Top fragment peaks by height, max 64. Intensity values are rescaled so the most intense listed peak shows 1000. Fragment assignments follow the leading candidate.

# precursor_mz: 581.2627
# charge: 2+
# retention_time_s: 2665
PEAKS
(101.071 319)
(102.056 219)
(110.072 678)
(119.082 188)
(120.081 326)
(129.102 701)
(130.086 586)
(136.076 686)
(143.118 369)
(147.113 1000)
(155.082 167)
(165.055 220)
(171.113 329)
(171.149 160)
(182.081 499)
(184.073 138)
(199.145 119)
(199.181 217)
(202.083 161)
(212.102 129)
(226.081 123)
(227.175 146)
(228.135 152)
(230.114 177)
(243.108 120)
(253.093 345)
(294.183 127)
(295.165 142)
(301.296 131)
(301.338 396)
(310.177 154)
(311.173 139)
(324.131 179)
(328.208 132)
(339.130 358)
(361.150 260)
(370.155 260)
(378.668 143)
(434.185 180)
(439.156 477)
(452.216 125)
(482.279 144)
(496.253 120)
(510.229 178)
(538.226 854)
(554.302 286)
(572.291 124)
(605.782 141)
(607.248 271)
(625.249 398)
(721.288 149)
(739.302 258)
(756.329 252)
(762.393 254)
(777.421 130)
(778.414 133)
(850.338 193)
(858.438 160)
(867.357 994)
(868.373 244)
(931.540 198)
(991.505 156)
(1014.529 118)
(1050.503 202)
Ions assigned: {"y1 +Y": 182.081, "y2 +L": 295.165, "b2 +DH": 253.093, "b3 +A": 324.131, "b4 +D": 439.156, "b5 +V": 538.226, "b6 +S": 625.249, "b7 +N": 739.302, "b7++": 370.155, "b8 +Q": 867.357, "b8++": 434.185, "b6-H2O": 607.248, "b7-H2O": 721.288, "b7-H2O++": 361.150, "b8-NH3": 850.338, "a5": 510.229, "immonium Q": 101.071, "immonium H": 110.072, "immonium Y": 136.076}
Likeliest peptide: DHADVSNQLY [99%]
Elemental formula: C49H72N14O19 | Mass error: +0.9 ppm | Bond coverage: 8 of 9 | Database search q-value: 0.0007 | Protein match: V-type proton ATPase subunit B, brain isoform (Atp6v1b2, P62814) | Protein's organism: Mus musculus | Measured neutral mass: 1160.511 Da | Specificity: one end was not made by the enzyme

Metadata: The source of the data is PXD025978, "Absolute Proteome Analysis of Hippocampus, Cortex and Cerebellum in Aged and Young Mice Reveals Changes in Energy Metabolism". Species: Mus musculus. Sample details: strain: C57BL/10J; extract: SDS lysate, MED FASP LysC and trypsin digest. Peptides were produced with trypsin as the protease. Spectra from Q Exactive HF, fragmentation method HCD.